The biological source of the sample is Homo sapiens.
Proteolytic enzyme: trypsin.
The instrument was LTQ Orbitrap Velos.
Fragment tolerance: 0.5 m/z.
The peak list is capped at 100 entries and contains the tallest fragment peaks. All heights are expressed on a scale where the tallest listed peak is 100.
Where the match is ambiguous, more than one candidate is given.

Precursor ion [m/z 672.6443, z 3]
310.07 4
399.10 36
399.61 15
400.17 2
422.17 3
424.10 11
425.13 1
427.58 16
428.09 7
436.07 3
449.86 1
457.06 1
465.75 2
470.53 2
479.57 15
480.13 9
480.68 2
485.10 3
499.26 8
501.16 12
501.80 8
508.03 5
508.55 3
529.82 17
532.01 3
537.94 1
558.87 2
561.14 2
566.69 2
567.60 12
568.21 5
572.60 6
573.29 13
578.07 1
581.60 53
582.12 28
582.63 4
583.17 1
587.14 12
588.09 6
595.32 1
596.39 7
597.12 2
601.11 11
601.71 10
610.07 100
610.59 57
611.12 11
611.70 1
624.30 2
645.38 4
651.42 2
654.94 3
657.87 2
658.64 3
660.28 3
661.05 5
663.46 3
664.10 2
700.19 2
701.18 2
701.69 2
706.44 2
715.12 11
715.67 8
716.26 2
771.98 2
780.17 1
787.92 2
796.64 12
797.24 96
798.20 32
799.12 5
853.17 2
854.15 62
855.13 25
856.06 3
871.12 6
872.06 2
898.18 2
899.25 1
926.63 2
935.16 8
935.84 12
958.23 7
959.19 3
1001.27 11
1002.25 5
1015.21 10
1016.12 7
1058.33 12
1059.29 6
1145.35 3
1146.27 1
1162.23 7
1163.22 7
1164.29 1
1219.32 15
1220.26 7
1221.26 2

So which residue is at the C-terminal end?
K = lysine.

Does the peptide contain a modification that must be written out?
Yes; oxidation on M7.

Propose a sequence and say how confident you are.
DVSHGEM[Oxidation]VSGFGPIYNYK
ID confidence: 0.95

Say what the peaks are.
ion	m/z
y2	310.07
y6^2	399.10
y3	424.10
y3 iso1	425.13
y7^2	427.58
b8^2	436.07
b9^2	479.57
y8^2	501.16
b10^2	508.03
y9^2	529.82
y10^2	573.29
b11^2	581.60
y4	587.14
y4 iso1	588.09
a6	597.12
b12-18^2 or y16^3	601.11
b12^2	610.07
b13^2	658.64
y5	700.19
b14^2	715.12
b15^2	796.64
y6	797.24
y6 iso1	798.20
y7 or b16^2	854.15
b8	871.12
b8 iso1	872.06
b17^2	935.84
b9	958.23
b9 iso1	959.19
y8	1001.27
y8 iso1	1002.25
b10	1015.21
b10 iso1	1016.12
y9	1058.33
y9 iso1	1059.29
y10	1145.35
y10 iso1	1146.27
b11	1162.23
b11 iso1	1163.22
b12	1219.32
b12 iso1	1220.26

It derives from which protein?
C4b-binding protein alpha chain (C4BPA, P04003), residues 243 to 260.

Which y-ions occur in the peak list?
y2, y3, y4, y5, y6, y7, y8, y9 and y10.

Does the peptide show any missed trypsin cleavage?
Zero missed sites.